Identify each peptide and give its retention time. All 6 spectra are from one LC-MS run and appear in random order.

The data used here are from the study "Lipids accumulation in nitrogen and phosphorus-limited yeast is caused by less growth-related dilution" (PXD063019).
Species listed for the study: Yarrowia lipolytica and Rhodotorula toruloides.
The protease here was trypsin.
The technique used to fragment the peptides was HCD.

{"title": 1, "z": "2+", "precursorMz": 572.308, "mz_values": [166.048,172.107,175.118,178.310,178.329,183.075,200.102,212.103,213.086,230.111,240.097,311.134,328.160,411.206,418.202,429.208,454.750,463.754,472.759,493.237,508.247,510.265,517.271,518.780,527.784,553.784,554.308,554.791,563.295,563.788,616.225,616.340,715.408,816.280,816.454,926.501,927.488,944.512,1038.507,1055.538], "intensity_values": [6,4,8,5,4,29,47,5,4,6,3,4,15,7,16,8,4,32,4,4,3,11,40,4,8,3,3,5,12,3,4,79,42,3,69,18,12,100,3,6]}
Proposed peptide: AQQTVVVNER (99%)
Assigned peaks: 175.118 (y1 +R), 418.202 (y3 +NE), 517.271 (y4 +V), 616.340 (y5 +V), 715.408 (y6 +V), 816.454 (y7 +T), 944.512 (y8 +Q), 472.759 (y8(2+)), 200.102 (b2 +AQ), 328.160 (b3 +Q), 429.208 (b4 +T), 926.501 (y8-H2O), 927.488 (y8-NH3), 463.754 (y8-H2O(2+)), 1055.538 (y9-NH3), 527.784 (y9-H2O(2+)), 183.075 (b2-NH3), 311.134 (b3-NH3), 510.265 (b5-H2O), 172.107 (a2), 212.103 (internal QT-H2O), 230.111 (internal QT)
RT: 23.6 min

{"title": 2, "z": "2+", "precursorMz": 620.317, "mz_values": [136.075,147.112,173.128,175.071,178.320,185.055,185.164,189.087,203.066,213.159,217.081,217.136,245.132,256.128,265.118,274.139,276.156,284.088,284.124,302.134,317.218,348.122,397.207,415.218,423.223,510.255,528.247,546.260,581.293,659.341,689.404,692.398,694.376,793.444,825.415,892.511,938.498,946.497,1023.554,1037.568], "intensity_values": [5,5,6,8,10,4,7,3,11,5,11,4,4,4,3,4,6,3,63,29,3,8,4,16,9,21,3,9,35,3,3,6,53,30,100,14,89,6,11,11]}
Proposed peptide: DSVLMLASFEK (99%)
Assigned peaks: 147.112 (y1 +K), 276.156 (y2 +E), 423.223 (y3 +F), 510.255 (y4 +S), 581.293 (y5 +A), 694.376 (y6 +L), 825.415 (y7 +M), 938.498 (y8 +L), 1037.568 (y9 +V), 203.066 (b2 +DS), 302.134 (b3 +V), 415.218 (b4 +L), 546.260 (b5 +M), 659.341 (b6 +L), 185.055 (b2-H2O), 284.124 (b3-H2O), 397.207 (b4-H2O), 528.247 (b5-H2O), 175.071 (a2), 274.139 (a3), 185.164 (internal VL-CO), 213.159 (internal VL), 217.136 (internal LM-CO), 245.132 (internal LM)
RT: 76.9 min

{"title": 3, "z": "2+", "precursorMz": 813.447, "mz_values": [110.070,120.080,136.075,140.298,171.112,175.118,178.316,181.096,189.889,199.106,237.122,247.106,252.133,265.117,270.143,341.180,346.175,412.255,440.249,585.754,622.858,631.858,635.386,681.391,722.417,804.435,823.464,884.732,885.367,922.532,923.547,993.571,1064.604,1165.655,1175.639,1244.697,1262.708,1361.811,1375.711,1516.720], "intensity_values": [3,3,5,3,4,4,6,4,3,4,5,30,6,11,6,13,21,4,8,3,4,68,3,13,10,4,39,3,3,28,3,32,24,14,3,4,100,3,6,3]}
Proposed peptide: YTVPTAAVTSSFLLR (99%)
Assigned peaks: 175.118 (y1 +R), 635.386 (y5), 722.417 (y6 +S), 823.464 (y7 +T), 922.532 (y8 +V), 993.571 (y9 +A), 1064.604 (y10 +A), 1165.655 (y11 +T), 1262.708 (y12 +P), 631.858 (y12(2+)), 681.391 (y13(2+) +V), 265.117 (b2 +YT), 1244.697 (y12-H2O), 247.106 (b2-H2O), 346.175 (b3-H2O), 237.122 (a2), 804.435 (precursor-H2O(2+)), 171.112 (internal AV), 181.096 (internal PT-H2O), 199.106 (internal PT), 252.133 (internal PTA-H2O), 270.143 (internal PTA), 341.180 (internal PTAA), 440.249 (internal PTAAV), 120.080 (F immonium), 136.075 (Y immonium)
RT: 80.3 min

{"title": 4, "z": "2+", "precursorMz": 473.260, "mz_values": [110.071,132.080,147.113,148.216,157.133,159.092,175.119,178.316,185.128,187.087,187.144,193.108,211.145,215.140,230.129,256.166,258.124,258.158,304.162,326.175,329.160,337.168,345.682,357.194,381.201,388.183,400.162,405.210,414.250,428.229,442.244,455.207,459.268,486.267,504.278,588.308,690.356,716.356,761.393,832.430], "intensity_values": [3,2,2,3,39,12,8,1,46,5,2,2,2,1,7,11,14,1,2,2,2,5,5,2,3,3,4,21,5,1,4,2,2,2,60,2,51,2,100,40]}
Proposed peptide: LAAWVTER (99%)
Assigned peaks: 175.119 (y1 +R), 304.162 (y2 +E), 405.210 (y3 +T), 504.278 (y4 +V), 690.356 (y5 +W), 345.682 (y5(2+)), 761.393 (y6 +A), 381.201 (y6(2+)), 832.430 (y7 +A), 185.128 (b2 +LA), 256.166 (b3 +A), 442.244 (b4 +W), 388.183 (y3-NH3), 486.267 (y4-H2O), 337.168 (y5-NH3(2+)), 157.133 (a2), 414.250 (a4), 230.129 (internal AW-CO), 258.124 (internal AW), 329.160 (internal AAW), 357.194 (internal AWV), 428.229 (internal AAWV), 159.092 (W immonium)
RT: 44.7 min

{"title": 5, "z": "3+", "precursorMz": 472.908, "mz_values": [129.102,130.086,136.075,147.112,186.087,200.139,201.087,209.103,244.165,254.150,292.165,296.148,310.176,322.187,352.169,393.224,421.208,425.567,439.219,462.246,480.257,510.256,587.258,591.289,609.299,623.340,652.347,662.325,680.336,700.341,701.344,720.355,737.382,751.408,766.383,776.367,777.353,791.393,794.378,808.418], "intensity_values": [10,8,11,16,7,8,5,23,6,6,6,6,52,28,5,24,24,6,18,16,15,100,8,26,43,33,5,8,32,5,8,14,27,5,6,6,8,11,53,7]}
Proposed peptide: AHLASEANIAEYK (98%)
Assigned peaks: 147.112 (y1 +K), 310.176 (y2 +Y), 439.219 (y3 +E), 510.256 (y4 +A), 623.340 (y5 +I), 737.382 (y6 +N), 808.418 (y7 +A), 209.103 (b2 +AH), 322.187 (b3 +L), 393.224 (b4 +A), 480.257 (b5 +S), 609.299 (b6 +E), 680.336 (b7 +A), 794.378 (b8 +N), 129.102 (y1-H2O), 130.086 (y1-NH3), 292.165 (y2-H2O), 421.208 (y3-H2O), 720.355 (y6-NH3), 791.393 (y7-NH3), 462.246 (b5-H2O), 591.289 (b6-H2O), 296.148 (b6-H2O(2+)), 662.325 (b7-H2O), 776.367 (b8-H2O), 777.353 (b8-NH3), 766.383 (a8), 186.087 (internal AN), 201.087 (internal EA), 136.075 (Y immonium)
RT: 35.1 min

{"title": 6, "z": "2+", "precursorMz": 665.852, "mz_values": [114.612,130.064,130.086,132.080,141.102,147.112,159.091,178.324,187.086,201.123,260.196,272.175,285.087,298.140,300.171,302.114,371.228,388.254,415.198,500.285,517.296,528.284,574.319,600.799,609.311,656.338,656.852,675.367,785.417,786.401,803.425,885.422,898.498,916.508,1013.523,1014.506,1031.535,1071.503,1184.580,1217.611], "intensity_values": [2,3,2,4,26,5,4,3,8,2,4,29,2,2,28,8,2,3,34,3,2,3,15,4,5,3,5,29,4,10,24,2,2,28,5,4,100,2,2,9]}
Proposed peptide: LWDLQTGEQIK (99%)
Assigned peaks: 147.112 (y1 +K), 260.196 (y2 +I), 388.254 (y3 +Q), 517.296 (y4 +E), 574.319 (y5 +G), 675.367 (y6 +T), 803.425 (y7 +Q), 916.508 (y8 +L), 1031.535 (y9 +D), 1217.611 (y10 +W), 609.311 (y10(2+)), 300.171 (b2 +LW), 415.198 (b3 +D), 528.284 (b4 +L), 656.338 (b5 +Q), 1071.503 (b9), 130.086 (y1-NH3), 371.228 (y3-NH3), 785.417 (y7-H2O), 786.401 (y7-NH3), 898.498 (y8-H2O), 1013.523 (y9-H2O), 1014.506 (y9-NH3), 600.799 (y10-NH3(2+)), 272.175 (a2), 500.285 (a4), 656.852 (precursor-H2O(2+)), 302.114 (internal WD), 159.091 (W immonium)
RT: 59.8 min